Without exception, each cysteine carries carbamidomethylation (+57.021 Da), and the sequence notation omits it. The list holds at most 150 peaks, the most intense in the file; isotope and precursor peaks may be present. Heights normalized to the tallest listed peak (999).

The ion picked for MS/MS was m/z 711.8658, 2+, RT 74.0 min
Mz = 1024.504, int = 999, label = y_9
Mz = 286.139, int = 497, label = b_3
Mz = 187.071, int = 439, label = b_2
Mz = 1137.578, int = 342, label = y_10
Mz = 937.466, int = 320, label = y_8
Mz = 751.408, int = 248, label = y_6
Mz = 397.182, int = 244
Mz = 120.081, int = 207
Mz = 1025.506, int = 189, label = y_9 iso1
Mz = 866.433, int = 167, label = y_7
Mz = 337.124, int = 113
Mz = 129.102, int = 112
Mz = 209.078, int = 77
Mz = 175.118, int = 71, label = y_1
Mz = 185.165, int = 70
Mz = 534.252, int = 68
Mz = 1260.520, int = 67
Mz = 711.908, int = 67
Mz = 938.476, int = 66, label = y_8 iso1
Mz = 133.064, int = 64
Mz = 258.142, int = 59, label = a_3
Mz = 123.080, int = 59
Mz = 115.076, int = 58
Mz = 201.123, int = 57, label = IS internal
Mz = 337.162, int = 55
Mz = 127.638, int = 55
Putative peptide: GEVISADSVQVYR
How sure: very strong, 99%
Modified residues: none; Molecular formula: C61H99N17O22; Precursor error: +1.4 ppm; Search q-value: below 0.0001; From protein: tRNA dimethylallyltransferase (CHLRE_17g717350v5, A0A2K3CQ21); Residues: 82-94; Observed mass: 1421.717 Da; Residues the ladder does not order: G1-E2, S8-Y12

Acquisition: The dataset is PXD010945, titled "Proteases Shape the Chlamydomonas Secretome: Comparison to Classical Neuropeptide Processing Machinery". Source organism: Chlamydomonas reinhardtii. Sample details: material: soluble secretome of mating gametes; extract: SDS-PAGE gel slice, tryptic digest. Protease: trypsin. MS used: Orbitrap Fusion.